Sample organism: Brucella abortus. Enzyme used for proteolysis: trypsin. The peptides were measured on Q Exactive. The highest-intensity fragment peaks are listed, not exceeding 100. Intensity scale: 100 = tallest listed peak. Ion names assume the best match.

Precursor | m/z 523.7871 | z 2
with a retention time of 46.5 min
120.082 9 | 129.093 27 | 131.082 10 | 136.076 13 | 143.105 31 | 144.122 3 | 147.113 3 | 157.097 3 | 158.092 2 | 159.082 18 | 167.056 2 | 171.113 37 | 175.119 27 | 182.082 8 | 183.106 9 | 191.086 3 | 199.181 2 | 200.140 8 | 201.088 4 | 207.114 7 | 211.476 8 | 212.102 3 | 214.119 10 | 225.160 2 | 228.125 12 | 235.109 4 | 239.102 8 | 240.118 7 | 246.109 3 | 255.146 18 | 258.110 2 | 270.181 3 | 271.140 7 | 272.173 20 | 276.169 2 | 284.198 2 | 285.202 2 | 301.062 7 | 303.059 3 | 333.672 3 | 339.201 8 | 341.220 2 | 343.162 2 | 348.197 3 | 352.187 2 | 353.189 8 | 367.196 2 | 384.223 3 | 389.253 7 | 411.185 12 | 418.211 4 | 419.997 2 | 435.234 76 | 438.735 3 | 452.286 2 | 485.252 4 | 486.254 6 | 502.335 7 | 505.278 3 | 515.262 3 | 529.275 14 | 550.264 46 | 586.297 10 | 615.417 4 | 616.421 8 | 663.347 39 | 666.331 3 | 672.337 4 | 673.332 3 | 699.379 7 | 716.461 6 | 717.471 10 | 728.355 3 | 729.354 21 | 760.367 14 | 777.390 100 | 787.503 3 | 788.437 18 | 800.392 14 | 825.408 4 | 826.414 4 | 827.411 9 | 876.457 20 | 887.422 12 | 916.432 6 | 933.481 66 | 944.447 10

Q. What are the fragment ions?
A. 175.12 is y1+ | 272.17 is y2+ | 435.23 is y3+ | 550.26 is y4+ | 663.35 is y5+ | 777.39 is y6+ | 876.46 is y7+ | 438.74 is y7++ | 933.48 is y8+ | 171.11 is b2+ | 270.18 is b3+ | 384.22 is b4+ | 158.09 is y1-NH3+ | 255.15 is y2-NH3+ | 418.21 is y3-NH3+ | 760.37 is y6-NH3+ | 367.20 is b4-NH3+ | 157.10 is GV internal | 214.12 is VN internal | 271.14 is GVN internal | 343.16 is NLD internal | 136.08 is imm. Y

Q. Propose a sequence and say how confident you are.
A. LGVNLDYPR 0.99